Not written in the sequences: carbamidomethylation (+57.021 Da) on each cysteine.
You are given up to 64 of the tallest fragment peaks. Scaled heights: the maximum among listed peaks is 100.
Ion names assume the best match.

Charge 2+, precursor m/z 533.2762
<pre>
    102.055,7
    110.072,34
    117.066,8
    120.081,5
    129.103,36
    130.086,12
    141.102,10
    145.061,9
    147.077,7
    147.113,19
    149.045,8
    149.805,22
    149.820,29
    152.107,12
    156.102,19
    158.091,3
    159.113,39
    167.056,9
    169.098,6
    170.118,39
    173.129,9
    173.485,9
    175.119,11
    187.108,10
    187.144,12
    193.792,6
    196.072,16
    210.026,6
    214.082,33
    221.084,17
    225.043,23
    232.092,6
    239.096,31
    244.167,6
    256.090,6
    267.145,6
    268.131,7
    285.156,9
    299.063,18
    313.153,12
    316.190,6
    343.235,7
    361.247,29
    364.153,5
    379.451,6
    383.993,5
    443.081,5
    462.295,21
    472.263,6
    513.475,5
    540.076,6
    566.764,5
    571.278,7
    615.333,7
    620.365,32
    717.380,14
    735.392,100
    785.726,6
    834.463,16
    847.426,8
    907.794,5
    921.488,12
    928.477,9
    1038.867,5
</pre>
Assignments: y1 = 147.113, y2 = 361.247, y3 = 462.295, y5 = 620.365, y6 = 735.392, y7 = 834.463, y8 = 921.488, b2 = 145.061, b3 = 232.092, y1-H2O = 129.103, y1-NH3 = 130.086, y2-H2O = 343.235, y6-H2O = 717.380, b3-H2O = 214.082, b4-H2O = 313.153, a2 = 117.066
Rank 1: GSSVDSATK(+86.04)K [0.90]
Monoisotopic mass: 1064.5350 Da
Mass error: +2.7 ppm
Share of listed intensity explained: 40%
Bonds covered: 7 of 9
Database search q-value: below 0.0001
Measured neutral mass: 1064.538 Da

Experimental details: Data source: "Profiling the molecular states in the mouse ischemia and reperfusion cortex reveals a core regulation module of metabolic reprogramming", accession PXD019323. Source species: Mus musculus. The proteins underwent trypsin digestion. Data were collected with HCD fragmentation on Q Exactive Plus.